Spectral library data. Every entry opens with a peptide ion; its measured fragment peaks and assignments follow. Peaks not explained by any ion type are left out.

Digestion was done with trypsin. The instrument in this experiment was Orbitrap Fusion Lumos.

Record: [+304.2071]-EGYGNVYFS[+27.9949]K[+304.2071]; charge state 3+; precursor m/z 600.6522
mz 136.075 abund 3655 <Y immonium>,
mz 305.214 abund 1897 <intact tag>,
mz 434.258 abund 1276 <b1>,
mz 451.320 abund 9999 <y1>,
mz 491.278 abund 1441 <b2>,
mz 548.335 abund 1374 <y2-H2O>,
mz 566.346 abund 3625 <y2>,
mz 654.339 abund 2281 <b3>,
mz 711.362 abund 2846 <b4>,
mz 713.414 abund 4160 <y3>,
mz 825.404 abund 7522 <b5>,
mz 876.474 abund 1610 <y4>,
mz 924.472 abund 1543 <b6>
Assignment confidence: probable, 90%